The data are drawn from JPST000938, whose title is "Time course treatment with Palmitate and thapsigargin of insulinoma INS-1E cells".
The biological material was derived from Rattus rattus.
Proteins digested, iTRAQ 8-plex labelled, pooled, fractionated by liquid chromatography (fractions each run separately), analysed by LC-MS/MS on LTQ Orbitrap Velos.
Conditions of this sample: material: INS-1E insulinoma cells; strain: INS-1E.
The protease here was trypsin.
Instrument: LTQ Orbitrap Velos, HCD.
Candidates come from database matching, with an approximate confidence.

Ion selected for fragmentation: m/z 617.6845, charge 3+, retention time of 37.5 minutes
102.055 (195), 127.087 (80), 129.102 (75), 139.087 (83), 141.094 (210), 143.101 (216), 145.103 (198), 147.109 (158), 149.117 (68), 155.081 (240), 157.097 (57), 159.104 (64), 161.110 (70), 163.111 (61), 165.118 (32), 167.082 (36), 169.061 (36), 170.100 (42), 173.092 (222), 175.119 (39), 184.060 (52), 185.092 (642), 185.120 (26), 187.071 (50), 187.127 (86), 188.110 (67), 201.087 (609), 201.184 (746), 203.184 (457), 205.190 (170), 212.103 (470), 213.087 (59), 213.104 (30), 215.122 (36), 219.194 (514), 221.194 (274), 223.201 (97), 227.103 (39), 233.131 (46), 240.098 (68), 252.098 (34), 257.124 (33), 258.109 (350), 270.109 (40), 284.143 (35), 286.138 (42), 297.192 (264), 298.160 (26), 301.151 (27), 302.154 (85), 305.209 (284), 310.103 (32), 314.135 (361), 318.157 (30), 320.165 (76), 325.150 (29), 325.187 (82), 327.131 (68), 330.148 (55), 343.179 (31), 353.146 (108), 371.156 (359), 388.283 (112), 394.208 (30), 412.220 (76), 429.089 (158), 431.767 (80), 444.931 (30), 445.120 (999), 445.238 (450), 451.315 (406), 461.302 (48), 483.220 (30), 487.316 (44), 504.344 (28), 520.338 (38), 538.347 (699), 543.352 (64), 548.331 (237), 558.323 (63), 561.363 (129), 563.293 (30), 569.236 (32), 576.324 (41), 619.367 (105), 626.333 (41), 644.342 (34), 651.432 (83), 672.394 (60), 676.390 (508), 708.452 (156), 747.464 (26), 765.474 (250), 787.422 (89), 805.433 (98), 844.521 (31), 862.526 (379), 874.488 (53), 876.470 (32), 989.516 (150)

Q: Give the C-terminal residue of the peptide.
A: K, lysine.

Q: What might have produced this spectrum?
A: [Acetyl]-AAEGAK[iTRAQ8plex]DPGGLSK[iTRAQ8plex] [99%]

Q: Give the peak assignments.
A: {"451.315": "y1", "538.347": "y2", "651.432": "y3", "708.452": "y4", "765.474": "y5", "862.526": "y6", "431.767": "y6^2", "185.092": "b2", "314.135": "b3", "371.156": "b4", "874.488": "b6", "989.516": "b7", "520.338": "y2-H2O", "747.464": "y5-H2O", "844.521": "y6-H2O", "167.082": "b2-H2O", "353.146": "b4-H2O", "563.293": "b9-H2O^2", "157.097": "a2", "286.138": "a3", "212.103": "internal PGG", "240.098": "internal AEG-H2O", "258.109": "internal AEG", "270.109": "internal DPG", "325.187": "internal PGGL", "327.131": "internal DPGG", "412.220": "internal PGGLS", "561.363": "internal GAK[iTRAQ8plex]", "619.367": "internal AK[iTRAQ8plex]D", "676.390": "internal GAK[iTRAQ8plex]D", "102.055": "imm E", "305.209": "whole tag", "213.104": "internal PGG isotope"}

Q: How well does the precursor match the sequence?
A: Computed m/z 617.6859, giving -2.3 ppm error.

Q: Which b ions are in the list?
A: b2, b3, b4, b6 and b7.